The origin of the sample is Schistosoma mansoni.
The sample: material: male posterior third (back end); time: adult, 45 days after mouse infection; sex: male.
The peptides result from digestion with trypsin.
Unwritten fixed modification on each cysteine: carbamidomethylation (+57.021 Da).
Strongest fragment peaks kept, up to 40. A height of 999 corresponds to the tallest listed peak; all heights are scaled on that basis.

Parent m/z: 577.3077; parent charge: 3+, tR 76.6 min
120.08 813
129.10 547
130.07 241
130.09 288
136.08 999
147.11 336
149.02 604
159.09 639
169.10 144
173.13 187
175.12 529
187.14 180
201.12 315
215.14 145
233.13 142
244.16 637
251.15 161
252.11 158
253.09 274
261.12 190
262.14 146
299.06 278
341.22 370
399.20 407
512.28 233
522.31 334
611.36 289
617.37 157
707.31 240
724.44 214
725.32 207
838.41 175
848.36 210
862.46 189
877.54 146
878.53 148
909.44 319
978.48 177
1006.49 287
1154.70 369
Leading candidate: HNKPDDLWIVIHDK - very strong
Modifications: none | Precursor error: +3.8 ppm | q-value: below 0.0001 | Observed mass: 1728.901 Da | Residues whose order the peaks leave open: H1-N2, K3-D6, L7-W8
Matched peaks:
y1: 147.11
y2: 262.14
y3: 399.20
y4: 512.28
y5: 611.36
y6: 724.44
b2: 252.11
b6: 707.31
b8: 1006.49
y1-H2O: 129.10
y1-NH3: 130.09
a8: 978.48
imm. W: 159.09